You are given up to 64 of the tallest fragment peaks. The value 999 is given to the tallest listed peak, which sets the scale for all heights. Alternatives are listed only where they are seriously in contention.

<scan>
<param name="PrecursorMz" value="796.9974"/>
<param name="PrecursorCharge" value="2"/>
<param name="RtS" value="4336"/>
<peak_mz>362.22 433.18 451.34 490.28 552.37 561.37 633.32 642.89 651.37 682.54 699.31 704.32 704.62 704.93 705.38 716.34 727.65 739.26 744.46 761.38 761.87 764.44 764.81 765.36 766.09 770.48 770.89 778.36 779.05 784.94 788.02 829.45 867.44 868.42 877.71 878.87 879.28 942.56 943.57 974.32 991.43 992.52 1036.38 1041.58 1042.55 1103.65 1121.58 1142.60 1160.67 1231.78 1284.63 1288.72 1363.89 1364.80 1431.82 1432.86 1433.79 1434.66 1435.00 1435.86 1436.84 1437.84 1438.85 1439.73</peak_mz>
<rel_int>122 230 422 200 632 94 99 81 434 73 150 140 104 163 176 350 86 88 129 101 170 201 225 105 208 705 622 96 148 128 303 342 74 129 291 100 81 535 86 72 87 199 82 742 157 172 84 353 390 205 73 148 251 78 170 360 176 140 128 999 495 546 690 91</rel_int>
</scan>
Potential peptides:
1) (+304.21)-GAGPELLVTK(+304.21) (firm, 99%)
Calculated mass: 1591.9794 Da
Mass error: +0.5 ppm
Share of listed intensity explained: 42%
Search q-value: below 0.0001
From protein: Isochorismatase (KY5_4524c, A0A291QD41)
Residues: 84-93
Protein's organism: Streptomyces formicae
Residues whose order the peaks leave open: P4-E5
Fragment annotation: y1 = 451.34, y2 = 552.37, y3 = 651.37, y4 = 764.44, y5 = 877.71, y7 = 1103.65, y8 = 1160.67, y9 = 1231.78, b1 = 362.22, b2 = 433.18, b3 = 490.28, b5 = 716.34, b6 = 829.45, b7 = 942.56, b8 = 1041.58, b9 = 1142.60, y3-H2O = 633.32, precursor-H2O^2 = 788.02, y5 iso1 = 878.87, b7 iso1 = 943.57, b8 iso1 = 1042.55

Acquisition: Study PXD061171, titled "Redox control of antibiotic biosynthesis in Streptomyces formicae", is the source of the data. Sampled organism(s): Streptomyces formicae. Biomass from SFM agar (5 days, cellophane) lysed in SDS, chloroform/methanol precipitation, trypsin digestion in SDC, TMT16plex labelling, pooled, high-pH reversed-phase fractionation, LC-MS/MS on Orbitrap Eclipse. Experimental condition: material: whole-cell biomass; medium: SFM agar; time: 5 days growth. Protease: trypsin. Instrument: Orbitrap Eclipse; fragmentation: CID. Fragments were measured at unit resolution, so match them within 0.5 m/z.